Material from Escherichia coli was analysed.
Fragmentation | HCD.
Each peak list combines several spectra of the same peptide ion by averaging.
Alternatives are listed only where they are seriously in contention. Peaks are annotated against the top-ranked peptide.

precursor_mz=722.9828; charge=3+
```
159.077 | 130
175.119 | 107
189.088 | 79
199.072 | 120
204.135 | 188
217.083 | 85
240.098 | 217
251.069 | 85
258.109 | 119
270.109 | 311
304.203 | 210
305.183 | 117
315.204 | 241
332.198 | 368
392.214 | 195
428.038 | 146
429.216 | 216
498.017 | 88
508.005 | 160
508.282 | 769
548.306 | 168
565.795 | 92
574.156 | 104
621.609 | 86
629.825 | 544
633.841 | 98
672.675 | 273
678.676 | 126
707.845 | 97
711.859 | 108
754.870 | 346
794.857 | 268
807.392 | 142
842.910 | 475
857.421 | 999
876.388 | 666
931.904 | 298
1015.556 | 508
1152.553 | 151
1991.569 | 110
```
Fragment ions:
| m/z | ion |
|---|---|
| 204.135 | y2 +GK |
| 305.183 | y3 +T |
| 392.214 | y4 +S |
| 548.306 | y6 +GV |
| 1015.556 | y10 |
| 508.282 | y10++ |
| 565.795 | y11++ +D |
| 629.825 | y13++ +GA |
| 794.857 | y15++ +SY(ph) |
| 876.388 | y16++ +Y |
| 159.077 | b2 +AS |
| 270.109 | b3-H2O |
| 189.088 | internal ST |
| 199.072 | internal SE-H2O |
| 217.083 | internal SE |
| 240.098 | internal EQ-H2O |
| 258.109 | internal EQ |
Leading candidate: ASEQYSY(ph)GADPVRDGVSTGK [low, 50%] or ASEQY(ph)SYGADPVRDGVSTGK [low, 40%] or ASEQYS(ph)YGADPVRDGVSTGK [very low, 5%]
Taxon: Escherichia coli